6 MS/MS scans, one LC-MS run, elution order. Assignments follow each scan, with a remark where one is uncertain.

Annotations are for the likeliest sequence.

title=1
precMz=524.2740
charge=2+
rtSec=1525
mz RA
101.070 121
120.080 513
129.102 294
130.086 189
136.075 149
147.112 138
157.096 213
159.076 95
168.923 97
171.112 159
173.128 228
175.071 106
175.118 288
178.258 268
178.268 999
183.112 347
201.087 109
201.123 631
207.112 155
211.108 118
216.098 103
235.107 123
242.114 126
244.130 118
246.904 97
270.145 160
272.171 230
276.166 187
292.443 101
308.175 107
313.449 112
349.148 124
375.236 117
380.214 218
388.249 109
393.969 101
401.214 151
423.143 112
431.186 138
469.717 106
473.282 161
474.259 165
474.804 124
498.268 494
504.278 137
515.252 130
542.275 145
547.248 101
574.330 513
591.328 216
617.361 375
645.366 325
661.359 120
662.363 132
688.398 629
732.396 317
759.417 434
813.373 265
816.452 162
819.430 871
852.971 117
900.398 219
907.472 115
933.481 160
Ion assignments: 175.118 = y(1) +R, 276.166 = y(2) +T, 375.236 = y(3) +V, 504.278 = y(4) +E, 617.361 = y(5) +L, 688.398 = y(6) +A, 816.452 = y(7) +Q, 431.186 = b(5), 101.070 = Q immonium
Likeliest peptide: SGSQALEVTR (prob. 0.90)
From protein: Dishevelled associated activator of morphosis 2 (DAAM2, A0A2I3LFB5)
Observed mass: 1046.533 Da

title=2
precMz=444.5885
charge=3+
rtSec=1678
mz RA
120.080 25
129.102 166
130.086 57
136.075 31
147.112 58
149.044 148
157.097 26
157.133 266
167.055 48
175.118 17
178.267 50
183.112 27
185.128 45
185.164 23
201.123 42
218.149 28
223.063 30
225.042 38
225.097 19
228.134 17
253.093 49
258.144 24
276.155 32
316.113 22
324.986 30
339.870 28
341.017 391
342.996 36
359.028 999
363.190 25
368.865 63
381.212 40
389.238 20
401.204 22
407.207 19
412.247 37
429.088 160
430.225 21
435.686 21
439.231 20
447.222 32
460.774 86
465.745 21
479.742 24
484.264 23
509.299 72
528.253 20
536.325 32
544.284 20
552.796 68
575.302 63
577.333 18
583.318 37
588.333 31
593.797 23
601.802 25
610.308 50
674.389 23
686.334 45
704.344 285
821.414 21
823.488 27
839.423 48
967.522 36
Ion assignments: 175.118 = y(1) +R, 823.488 = y(8), 412.247 = y(8) 2+, 460.774 = y(9) 2+ +P, 509.299 = y(10) 2+ +P, 588.333 = y(12) 2+ +AS, 157.097 = b(2) +GV, 228.134 = b(3) +A, 129.102 = a(2)
Likeliest peptide: GVASPPPGGALRPR (prob. 0.90)
From protein: Proline rich transmembrane protein 3 (PRRT3, A0A096MQJ0)
Observed mass: 1330.744 Da

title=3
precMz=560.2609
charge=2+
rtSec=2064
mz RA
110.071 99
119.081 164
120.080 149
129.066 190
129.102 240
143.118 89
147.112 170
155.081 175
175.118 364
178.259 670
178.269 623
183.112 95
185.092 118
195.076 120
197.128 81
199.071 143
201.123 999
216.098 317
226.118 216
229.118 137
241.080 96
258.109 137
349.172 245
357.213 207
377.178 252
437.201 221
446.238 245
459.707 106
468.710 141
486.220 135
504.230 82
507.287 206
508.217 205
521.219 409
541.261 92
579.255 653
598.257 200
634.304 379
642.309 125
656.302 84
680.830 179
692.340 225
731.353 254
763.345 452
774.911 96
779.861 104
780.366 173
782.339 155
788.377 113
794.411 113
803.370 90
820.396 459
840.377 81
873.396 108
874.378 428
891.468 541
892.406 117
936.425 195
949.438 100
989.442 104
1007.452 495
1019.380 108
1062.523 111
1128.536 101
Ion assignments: 147.112 = y(1) +K, 349.172 = y(3) +SD, 521.219 = y(5) +GD, 634.304 = y(6) +L, 763.345 = y(7) +E, 229.118 = b(2) +DL, 486.220 = b(4) +QE, 129.102 = y(1)-H2O, 873.396 = y(8)-H2O, 874.378 = y(8)-NH3, 437.201 = y(8)-H2O 2+, 840.377 = b(8)-H2O, 201.123 = a(2)
Likeliest peptide: DLQELGDSDK (prob. 0.99)
From protein: Neural cell adhesion molecule L1 (L1CAM, A9CB47)
Observed mass: 1118.507 Da

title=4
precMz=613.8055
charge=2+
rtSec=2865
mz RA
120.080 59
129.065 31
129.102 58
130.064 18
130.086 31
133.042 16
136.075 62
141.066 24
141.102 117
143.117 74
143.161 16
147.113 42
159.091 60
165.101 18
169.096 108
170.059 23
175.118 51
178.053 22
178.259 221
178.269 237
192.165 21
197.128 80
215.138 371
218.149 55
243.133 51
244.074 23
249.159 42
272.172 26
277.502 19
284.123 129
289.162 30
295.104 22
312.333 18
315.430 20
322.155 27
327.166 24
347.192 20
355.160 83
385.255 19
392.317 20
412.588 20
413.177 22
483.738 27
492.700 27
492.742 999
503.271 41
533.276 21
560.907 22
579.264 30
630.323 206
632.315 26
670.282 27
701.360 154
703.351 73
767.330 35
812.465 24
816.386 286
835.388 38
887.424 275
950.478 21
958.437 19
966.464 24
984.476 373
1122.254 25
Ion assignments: 147.113 = y(1) +K, 218.149 = y(2) +A, 347.192 = y(3) +E, 533.276 = y(4) +W, 630.323 = y(5) +P, 701.360 = y(6) +A, 816.386 = y(7) +D, 887.424 = y(8) +A, 984.476 = y(9) +P, 492.742 = y(9) 2+, 243.133 = b(2) +EI, 129.102 = y(1)-H2O, 130.086 = y(1)-NH3, 966.464 = y(9)-H2O, 483.738 = y(9)-H2O 2+, 215.138 = a(2), 141.102 = internal PA-CO, 169.096 = internal PA, 284.123 = internal PAD, 355.160 = internal PADA, 159.091 = W immonium
Likeliest peptide: EIPADAPWEAK (prob. 0.99)
From protein: Amine oxidase (MAOA, A0A096P0Q6)
Observed mass: 1225.596 Da

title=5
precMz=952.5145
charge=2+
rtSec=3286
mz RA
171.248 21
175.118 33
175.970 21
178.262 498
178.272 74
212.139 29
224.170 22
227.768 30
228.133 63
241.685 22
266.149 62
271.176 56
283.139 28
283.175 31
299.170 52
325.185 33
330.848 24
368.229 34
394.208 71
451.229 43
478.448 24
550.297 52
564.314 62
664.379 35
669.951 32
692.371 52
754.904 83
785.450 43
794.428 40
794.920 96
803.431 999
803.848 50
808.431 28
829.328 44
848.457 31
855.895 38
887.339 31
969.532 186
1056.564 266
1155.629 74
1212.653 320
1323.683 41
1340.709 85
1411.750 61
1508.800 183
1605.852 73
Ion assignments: 175.118 = y(1) +R, 785.450 = y(7), 969.532 = y(9) +PS, 1056.564 = y(10) +S, 1155.629 = y(11) +V, 1212.653 = y(12) +G, 1340.709 = y(13) +Q, 1411.750 = y(14) +A, 1508.800 = y(15) +P, 754.904 = y(15) 2+, 1605.852 = y(16) +P, 803.431 = y(16) 2+, 228.133 = b(3) +LGG, 299.170 = b(4) +A, 564.314 = b(7) +PPA, 692.371 = b(8) +Q, 848.457 = b(10) +GV, 1323.683 = y(13)-NH3, 794.428 = y(16)-H2O 2+, 794.920 = y(16)-NH3 2+, 271.176 = a(4), 664.379 = a(8), 266.149 = internal APP, 283.139 = internal GGAP, 394.208 = internal PPAQ, 451.229 = internal PPAQG, 550.297 = internal PPAQGV
Likeliest peptide: LGGAPPAQGVSPSPSAILER (prob. 0.99)
From protein: SRC kinase signaling inhibitor 1 (SRCIN1, A0A8I5NPQ5)
Observed mass: 1903.014 Da

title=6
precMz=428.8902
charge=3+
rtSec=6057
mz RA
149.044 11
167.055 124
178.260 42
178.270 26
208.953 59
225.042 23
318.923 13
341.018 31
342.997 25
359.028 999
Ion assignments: none
Likeliest peptide: NNSYSLAFLAGK (prob. 0.60)
Observed mass: 1283.649 Da

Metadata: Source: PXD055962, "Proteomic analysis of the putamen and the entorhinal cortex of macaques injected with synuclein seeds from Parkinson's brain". Baboons were injected in the striatum with small or large alpha-synuclein proteopathic seeds purified from Parkinson's disease brains to study prion-like spreading in primates. Proteomics of the putamen (local) and entorhinal cortex (distant) was performed to assess temporal and spatial responses to seed injection. Putamen and entorhinal cortex patches lysed in RIPA; 5 µg protein short SDS-PAGE, in-gel trypsin digestion, peptide extraction; label-free LC-MS/MS on Orbitrap Fusion Lumos. Experimental condition: organism: Papio (baboon). Digestion of the proteins employed trypsin. MS/MS on Orbitrap Fusion Lumos, fragmentation by HCD.